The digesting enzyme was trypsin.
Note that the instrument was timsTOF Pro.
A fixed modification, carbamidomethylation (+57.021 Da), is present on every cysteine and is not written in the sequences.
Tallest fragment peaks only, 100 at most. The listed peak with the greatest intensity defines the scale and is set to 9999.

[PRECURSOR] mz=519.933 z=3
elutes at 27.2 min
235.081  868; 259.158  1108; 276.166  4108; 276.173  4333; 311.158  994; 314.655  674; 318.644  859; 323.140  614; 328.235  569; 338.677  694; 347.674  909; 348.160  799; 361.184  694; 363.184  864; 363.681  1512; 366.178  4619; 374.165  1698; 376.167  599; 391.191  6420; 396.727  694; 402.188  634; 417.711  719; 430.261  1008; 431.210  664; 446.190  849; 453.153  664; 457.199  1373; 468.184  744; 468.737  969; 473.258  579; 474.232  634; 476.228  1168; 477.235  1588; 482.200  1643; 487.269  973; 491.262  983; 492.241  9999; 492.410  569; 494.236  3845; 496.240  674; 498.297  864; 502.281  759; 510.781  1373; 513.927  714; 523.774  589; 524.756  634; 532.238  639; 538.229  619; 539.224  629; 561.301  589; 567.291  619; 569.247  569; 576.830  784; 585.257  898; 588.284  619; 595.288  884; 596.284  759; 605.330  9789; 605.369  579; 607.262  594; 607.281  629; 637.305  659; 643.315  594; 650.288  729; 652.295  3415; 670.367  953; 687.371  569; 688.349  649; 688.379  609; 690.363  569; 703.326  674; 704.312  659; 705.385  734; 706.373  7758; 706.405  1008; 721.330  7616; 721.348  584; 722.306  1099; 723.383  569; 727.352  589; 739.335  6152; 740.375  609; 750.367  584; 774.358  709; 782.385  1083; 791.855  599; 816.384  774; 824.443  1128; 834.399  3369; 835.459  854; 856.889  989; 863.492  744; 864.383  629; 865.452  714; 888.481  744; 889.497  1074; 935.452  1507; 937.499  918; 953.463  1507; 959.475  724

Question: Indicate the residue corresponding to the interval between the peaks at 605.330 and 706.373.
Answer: The interval measures 101.043 and matches threonine (T), residue mass 101.048.

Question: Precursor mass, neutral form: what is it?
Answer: 1556.777 Da; that is (m/z − 1.00728) times 3.

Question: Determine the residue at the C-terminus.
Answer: Arginine, symbol R.

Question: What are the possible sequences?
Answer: LDHQTGSLTITN[Deamidated]TR
Confidence: 99%

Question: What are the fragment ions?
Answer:
276.166  y2
348.160  b3-H2O
366.178  b3
374.165  y3-NH3
391.191  y3
417.711  b8-H2O++
431.210  TITN[Deamidated] internal
473.258  y9-H2O++
474.232  y4-H2O
476.228  b4-H2O
477.235  b9++
482.200  DHQT internal
492.241  y4
494.236  b4
513.927  parent-H2O+++
523.774  y10-H2O++
567.291  a5
595.288  b5
605.330  y5
652.295  b6
688.349  y6-H2O
706.373  y6
721.330  b7-H2O
722.306  b7-NH3
739.335  b7
834.399  b8-H2O
888.481  y8-H2O
935.452  b9-H2O
953.463  b9

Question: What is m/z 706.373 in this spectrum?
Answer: m/z 706.373 is identified as y6, representing the last 6 residues (TITNTR), charge 1+.

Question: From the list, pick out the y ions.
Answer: y2, y3, y4, y5 and y6.

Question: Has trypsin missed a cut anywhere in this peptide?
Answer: Missed sites: 0.